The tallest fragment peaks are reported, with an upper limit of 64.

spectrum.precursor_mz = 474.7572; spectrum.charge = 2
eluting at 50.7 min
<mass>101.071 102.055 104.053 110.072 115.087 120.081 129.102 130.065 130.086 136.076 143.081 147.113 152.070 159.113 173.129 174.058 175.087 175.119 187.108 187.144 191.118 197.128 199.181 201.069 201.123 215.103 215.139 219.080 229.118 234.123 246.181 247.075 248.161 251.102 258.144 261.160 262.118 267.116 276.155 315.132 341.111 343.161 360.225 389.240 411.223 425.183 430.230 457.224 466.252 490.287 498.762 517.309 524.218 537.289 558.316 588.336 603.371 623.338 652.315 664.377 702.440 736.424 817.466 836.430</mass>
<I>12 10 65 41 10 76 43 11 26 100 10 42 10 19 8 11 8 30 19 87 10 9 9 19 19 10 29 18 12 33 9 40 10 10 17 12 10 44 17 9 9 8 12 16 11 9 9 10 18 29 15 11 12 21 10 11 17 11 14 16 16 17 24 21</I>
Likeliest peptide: MDVITLEK
Confidence: 0.99
Modified residues: none
Formula: C41H73N9O14S
From protein: Small ribosomal subunit protein eS4 (RpS4, P41042)
Position in protein: 87-94
Organism: Drosophila melanogaster
Specificity: one end was not made by the enzyme
Order not shown by the fragments: none
Ion assignments: 102.055 imm(E) | 104.053 imm(M) | 129.102 y1-H2O | 130.086 y1-NH3 | 147.113 y1 | 219.080 a2 | 247.075 b2 | 258.144 y2-H2O | 276.155 y2 | 389.240 y3 | 490.287 y4 | 603.371 y5 | 702.440 y6 | 817.466 y7

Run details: Sample: Drosophila melanogaster. Proteins were proteolysed with trypsin. The instrument in this experiment was Q Exactive; ions were fragmented by HCD.